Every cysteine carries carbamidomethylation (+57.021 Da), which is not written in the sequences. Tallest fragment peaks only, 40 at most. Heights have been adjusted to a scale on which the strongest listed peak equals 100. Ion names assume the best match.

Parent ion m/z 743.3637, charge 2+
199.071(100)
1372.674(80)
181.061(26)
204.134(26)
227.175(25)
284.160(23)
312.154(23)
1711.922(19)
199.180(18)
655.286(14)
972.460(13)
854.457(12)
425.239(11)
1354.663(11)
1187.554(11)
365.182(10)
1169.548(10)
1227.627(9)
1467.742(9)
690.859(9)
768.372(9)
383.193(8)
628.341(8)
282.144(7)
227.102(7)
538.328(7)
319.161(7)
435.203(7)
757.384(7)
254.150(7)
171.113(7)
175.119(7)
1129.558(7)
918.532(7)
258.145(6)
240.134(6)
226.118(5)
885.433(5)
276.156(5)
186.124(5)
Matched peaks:
435.20,y3 +CQK
655.29,y5 +GY
768.37,y6 +I
972.46,y8 +GF
1187.55,y10 +SQ
171.11,b2 +AV
258.15,y2-NH3
1169.55,y10-H2O
282.14,b3-NH3
Top hit: AVQSQGFIGYCQK
Probability: 0.90
Other candidates: none found
Molecular formula: C65H100N18O20S | Share of listed intensity explained: 14% | Cleavages seen: 6 of 12 | Protein's organism: Mus musculus | Precursor neutral mass: 1484.713 Da | Residues the ladder does not order: A1-V2, S4-Q5, G6-F7, G9-Y10, C11-K13

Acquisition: Organism of origin: Mus musculus. Sample details: strain: NOD; material: pancreatic islets. Proteins were cut into peptides with trypsin. The instrument in this experiment was timsTOF. These are deconvoluted peaks, so an ion of higher charge, the precursor included, can appear at its 1+ m/z.